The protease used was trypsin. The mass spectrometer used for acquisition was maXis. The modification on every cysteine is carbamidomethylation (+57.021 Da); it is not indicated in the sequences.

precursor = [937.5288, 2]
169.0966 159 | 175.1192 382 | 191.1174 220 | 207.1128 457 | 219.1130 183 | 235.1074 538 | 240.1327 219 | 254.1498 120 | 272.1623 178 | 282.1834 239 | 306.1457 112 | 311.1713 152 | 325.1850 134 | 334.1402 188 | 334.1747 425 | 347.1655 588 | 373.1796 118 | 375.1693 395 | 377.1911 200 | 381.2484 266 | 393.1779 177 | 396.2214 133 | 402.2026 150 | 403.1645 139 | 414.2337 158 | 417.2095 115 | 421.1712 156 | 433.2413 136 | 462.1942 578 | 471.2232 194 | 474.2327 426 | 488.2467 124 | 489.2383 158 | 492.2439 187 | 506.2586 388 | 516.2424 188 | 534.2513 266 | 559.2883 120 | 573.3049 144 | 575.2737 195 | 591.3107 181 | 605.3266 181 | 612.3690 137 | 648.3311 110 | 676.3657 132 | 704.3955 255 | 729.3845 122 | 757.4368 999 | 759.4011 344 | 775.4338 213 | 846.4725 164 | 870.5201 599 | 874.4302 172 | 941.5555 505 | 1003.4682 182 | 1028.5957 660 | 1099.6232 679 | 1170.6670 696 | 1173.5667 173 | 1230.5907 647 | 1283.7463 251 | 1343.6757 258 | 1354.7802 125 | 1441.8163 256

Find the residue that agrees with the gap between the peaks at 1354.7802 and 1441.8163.
The residue matching the gap of 87.0361 is serine (S), residue mass 87.0320.

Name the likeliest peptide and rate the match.
YAVVSALAASALPALVMAR (99%)

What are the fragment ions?
y7 757.4368, y12 1170.6670, y11 1099.6232, y10 1028.5957, y8 870.5201, b2 235.1074, y9 941.5555, a2 207.1128, b3 334.1747, y1 175.1192, PALV internal 381.2484, y15 1441.8163, b7 704.3955, y13 1283.7463, b8 775.4338, y3 377.1911, b6 591.3107, b9 846.4725, PA internal 169.0966, b6-H2O 573.3049, b4 433.2413, y14 1354.7802
Likely co-fragmented peptide: AFDSLIGGIEDALINGDR (2+, m/z 938.47): b2 219.1130, b3 334.1402, y3 347.1655, b4 421.1712, b5 534.2513